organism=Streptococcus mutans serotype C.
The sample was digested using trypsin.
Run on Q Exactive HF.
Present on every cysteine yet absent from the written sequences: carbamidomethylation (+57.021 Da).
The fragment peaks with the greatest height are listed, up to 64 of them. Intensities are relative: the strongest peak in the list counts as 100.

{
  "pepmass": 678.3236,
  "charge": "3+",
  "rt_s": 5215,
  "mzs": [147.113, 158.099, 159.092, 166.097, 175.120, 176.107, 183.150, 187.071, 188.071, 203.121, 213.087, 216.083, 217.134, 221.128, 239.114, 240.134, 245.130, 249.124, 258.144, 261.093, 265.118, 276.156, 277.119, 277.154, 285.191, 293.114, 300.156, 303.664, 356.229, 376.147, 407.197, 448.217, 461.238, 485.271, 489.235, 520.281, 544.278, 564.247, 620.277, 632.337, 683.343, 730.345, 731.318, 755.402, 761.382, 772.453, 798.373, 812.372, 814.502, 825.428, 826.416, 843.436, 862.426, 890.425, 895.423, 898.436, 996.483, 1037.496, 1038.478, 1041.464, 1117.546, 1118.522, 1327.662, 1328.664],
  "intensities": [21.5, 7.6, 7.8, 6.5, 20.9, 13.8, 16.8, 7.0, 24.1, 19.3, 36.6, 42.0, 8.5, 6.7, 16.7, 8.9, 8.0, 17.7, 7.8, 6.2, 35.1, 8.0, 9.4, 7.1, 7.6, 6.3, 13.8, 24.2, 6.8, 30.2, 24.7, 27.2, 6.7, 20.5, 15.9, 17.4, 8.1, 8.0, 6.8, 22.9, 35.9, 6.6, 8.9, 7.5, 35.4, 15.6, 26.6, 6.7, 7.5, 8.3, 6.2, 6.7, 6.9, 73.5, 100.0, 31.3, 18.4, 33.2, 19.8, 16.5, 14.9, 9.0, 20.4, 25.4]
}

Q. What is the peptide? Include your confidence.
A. KGVAEFEEFTPDYLMEK, probability 99%

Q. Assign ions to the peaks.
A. y1 at 147.113, PD internal at 213.087, FT-CO internal at 221.128, LM internal at 245.130, FT internal at 249.124, y2-H2O at 258.144, ME internal at 261.093, y2 at 276.156, EF internal at 277.119, YL internal at 277.154, b3 at 285.191, VAE internal at 300.156, b4 at 356.229, PDY internal at 376.147, y3 at 407.197, y7^2 at 448.217, b5 at 485.271, PDYL internal at 489.235, y4 at 520.281, PDYLM internal at 620.277, b6 at 632.337, y5 at 683.343, b7 at 761.382, y6 at 798.373, a8 at 862.426, b8 at 890.425, y7 at 895.423, y8 at 996.483, b9 at 1037.496

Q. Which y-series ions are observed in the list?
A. y1, y2, y3, y4, y5, y6, y7 and y8.